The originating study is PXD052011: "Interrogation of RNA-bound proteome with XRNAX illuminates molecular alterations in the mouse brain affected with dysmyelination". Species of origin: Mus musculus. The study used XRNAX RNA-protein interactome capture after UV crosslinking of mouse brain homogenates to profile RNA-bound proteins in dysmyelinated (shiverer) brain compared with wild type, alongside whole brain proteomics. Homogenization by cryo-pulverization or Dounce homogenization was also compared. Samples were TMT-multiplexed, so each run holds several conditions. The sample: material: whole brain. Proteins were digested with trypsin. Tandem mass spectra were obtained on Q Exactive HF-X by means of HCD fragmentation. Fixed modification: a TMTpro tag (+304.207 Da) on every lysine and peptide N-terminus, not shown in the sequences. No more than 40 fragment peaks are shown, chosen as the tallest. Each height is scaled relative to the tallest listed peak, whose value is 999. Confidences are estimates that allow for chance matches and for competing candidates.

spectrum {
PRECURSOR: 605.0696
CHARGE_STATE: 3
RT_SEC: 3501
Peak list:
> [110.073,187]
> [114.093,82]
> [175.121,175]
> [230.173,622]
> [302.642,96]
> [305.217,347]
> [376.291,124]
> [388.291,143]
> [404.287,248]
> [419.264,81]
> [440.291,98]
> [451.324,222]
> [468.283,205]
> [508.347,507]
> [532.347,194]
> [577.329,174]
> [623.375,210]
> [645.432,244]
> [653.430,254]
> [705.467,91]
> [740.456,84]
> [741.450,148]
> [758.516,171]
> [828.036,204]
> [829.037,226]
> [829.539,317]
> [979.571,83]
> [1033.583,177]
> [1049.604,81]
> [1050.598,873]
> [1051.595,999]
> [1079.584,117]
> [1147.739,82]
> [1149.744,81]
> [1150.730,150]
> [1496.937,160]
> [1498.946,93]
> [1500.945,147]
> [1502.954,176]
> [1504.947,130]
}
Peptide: VQLIKN(deam)GK
Reliability: 0.99
Competing matches: n/a
Elemental formula: C64[13C]21H148N14[15N]6O21; Calculated monoisotopic mass: 1812.1655 Da; Mass error: +11.9 ppm; Intensity explained: 29%; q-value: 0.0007; Observed mass: 1812.187 Da; Order not shown by the fragments: none
Matched peaks: 305.22 tag ion; 376.29 a1; 404.29 b1; 451.32 y1; 508.35 y2; 532.35 b2; 623.38 y3; 645.43 b3; 653.43 b6(2+); 758.52 b4